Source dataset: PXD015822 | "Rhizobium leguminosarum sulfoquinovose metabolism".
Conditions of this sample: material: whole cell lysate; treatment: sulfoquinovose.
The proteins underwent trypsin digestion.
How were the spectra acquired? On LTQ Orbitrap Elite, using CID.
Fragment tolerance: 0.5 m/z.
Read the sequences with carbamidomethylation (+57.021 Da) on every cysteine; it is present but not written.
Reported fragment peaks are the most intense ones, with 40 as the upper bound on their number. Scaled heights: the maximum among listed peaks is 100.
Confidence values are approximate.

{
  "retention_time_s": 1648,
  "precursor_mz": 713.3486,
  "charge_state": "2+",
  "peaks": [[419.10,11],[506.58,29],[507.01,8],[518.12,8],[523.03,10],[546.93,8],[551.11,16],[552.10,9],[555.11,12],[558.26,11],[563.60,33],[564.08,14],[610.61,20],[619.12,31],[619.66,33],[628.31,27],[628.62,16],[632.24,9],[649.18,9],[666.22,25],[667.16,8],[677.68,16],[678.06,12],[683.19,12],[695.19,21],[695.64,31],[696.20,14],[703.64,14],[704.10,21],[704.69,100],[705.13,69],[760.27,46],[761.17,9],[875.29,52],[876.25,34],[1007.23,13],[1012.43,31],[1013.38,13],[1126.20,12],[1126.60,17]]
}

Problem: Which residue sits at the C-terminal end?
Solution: Arginine (R)

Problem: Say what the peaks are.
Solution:
419.10 → y3
506.58 → y9^2
518.12 → y4
523.03 → a5
551.11 → b5
563.60 → y10^2
628.31 → y11^2
632.24 → y5
649.18 → b6-NH3
666.22 → b6
667.16 → b6 isotope
677.68 → y12^2
704.10 → parent-H2O^2
760.27 → y7
761.17 → y7 isotope
875.29 → y8
876.25 → y8 isotope
1007.23 → b10
1012.43 → y9
1013.38 → y9 isotope
1126.60 → y10

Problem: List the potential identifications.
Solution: AVENHDGANVLMR (99%)

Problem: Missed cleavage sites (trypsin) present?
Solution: No missed sites.